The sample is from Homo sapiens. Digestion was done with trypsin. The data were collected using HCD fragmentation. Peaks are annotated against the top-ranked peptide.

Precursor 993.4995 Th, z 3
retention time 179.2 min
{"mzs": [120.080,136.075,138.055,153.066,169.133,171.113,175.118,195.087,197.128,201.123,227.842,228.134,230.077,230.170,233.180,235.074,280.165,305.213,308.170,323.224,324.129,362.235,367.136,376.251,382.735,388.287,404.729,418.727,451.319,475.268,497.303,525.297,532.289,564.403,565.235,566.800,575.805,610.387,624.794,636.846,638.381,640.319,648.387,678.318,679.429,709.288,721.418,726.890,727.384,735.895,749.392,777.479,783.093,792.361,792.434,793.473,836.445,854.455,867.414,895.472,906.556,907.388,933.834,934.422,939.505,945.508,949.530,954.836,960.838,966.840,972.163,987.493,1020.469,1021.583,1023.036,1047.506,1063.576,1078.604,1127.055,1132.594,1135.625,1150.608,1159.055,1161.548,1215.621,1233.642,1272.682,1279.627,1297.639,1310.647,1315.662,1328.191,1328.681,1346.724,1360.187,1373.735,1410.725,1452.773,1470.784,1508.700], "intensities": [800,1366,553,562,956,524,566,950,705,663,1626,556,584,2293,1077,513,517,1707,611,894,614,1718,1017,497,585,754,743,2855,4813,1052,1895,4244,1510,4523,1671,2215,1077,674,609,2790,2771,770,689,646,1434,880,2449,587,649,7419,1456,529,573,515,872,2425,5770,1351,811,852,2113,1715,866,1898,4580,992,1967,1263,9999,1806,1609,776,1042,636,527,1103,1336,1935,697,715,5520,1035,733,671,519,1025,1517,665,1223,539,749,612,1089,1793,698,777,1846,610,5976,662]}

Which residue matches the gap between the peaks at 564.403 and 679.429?
Peak-to-peak difference 115.026; matches aspartate (D), residue mass 115.027.

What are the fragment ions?
y1 +K(+304.21) at 451.32 | y2 +I at 564.40 | y3 +D at 679.43 | y4 +N at 793.47 | y5 +I at 906.56 | y6 +D at 1021.58 | y7 +G at 1078.60 | y8 +G at 1135.63 | y9 +H at 1272.68 | y9++ at 636.85 | y10 +T at 1373.74 | y11 +P at 1470.78 | y11++ at 735.90 | y12++ +I at 792.43 | y16++ at 1023.04 | b1 +(+304.21)-G at 362.24 | b2 +Y at 525.30 | b3 +L at 638.38 | b5 +T(+79.97)D at 934.42 | b6 +L at 1047.51 | b7 +N at 1161.55 | b10 +SM(+15.99)I at 1508.70 | y11-H2O at 1452.77 | y11-H2O++ at 726.89 | y11-NH3++ at 727.38 | b4-H3PO4 at 721.42 | b5-H3PO4 at 836.45 | b6-H3PO4 at 949.53 | b7-H3PO4 at 1063.58 | b8-H3PO4 at 1150.61 | b9-H3PO4 at 1297.64 | b10-H3PO4 at 1410.73 | b19-H3PO4++ at 1159.06 | a2 at 497.30 | a3 at 610.39 | prec-H3PO4+++ at 960.84 | prec-CH4SO+++ at 972.16 | prec-H2O+++ at 987.49 | int HG at 195.09 | int LN at 228.13 | int ND at 230.08 | int SM(+15.99) at 235.07 | int HGGD at 367.14 | int PTHGGD at 565.24 | imm Y at 136.08 | intact tag at 305.21

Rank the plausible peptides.
  (+304.21)-GYLT(+79.97)DLNSM(+15.99)IPTHGGDINDIK(+304.21) (confidence 0.99)

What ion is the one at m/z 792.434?
The ion observed at m/z 792.434 is y12++. It represents the last 12 residues (IPTHGGDINDIK), charge 2+.

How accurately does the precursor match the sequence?
m/z (calc) = 993.4991; error = +0.4 ppm.

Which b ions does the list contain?
b1, b2, b3, b5, b6, b7 and b10.

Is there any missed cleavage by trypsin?
None present.